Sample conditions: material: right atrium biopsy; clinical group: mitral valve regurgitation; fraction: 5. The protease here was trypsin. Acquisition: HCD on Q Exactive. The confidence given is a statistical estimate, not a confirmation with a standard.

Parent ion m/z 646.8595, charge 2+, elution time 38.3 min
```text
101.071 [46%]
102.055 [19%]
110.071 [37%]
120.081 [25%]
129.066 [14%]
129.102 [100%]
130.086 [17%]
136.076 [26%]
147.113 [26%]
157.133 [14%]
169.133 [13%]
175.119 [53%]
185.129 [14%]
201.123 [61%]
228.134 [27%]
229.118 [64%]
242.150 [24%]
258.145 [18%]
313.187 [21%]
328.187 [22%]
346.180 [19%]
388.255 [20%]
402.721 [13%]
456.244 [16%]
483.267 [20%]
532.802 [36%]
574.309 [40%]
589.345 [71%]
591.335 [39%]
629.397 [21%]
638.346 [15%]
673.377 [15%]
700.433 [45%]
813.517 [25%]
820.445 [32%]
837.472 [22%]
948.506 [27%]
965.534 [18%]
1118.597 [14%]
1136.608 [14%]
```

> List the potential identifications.
1. DIVQFVPYRR, 0.99

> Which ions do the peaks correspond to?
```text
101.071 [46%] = imm. Q
102.055 [19%] = n/a
110.071 [37%] = n/a
120.081 [25%] = imm. F
129.066 [14%] = n/a
129.102 [100%] = n/a
130.086 [17%] = n/a
136.076 [26%] = imm. Y
147.113 [26%] = n/a
157.133 [14%] = n/a
169.133 [13%] = n/a
175.119 [53%] = y1
185.129 [14%] = n/a
201.123 [61%] = a2
228.134 [27%] = internal VQ
229.118 [64%] = b2
242.150 [24%] = n/a
258.145 [18%] = n/a
313.187 [21%] = n/a
328.187 [22%] = b3
346.180 [19%] = n/a
388.255 [20%] = n/a
402.721 [13%] = n/a
456.244 [16%] = b4
483.267 [20%] = y7(2+)
532.802 [36%] = y8(2+)
574.309 [40%] = y4-17
589.345 [71%] = y9(2+)
591.335 [39%] = y4
629.397 [21%] = n/a
638.346 [15%] = precursor-17(2+)
673.377 [15%] = y5-17
700.433 [45%] = n/a
813.517 [25%] = n/a
820.445 [32%] = y6-17
837.472 [22%] = y6
948.506 [27%] = y7-17
965.534 [18%] = y7
1118.597 [14%] = b9
1136.608 [14%] = n/a
```

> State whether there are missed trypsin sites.
1: after R9.

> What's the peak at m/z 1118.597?
The ion at m/z 1118.597 is b9, corresponding to the first 9 residues (DIVQFVPYR), charge 1+.

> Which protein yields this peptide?
Copine-1 (CPNE1, Q99829), residues 479 to 488.

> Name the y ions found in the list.
y1, y4, y6, y7, y8 and y9.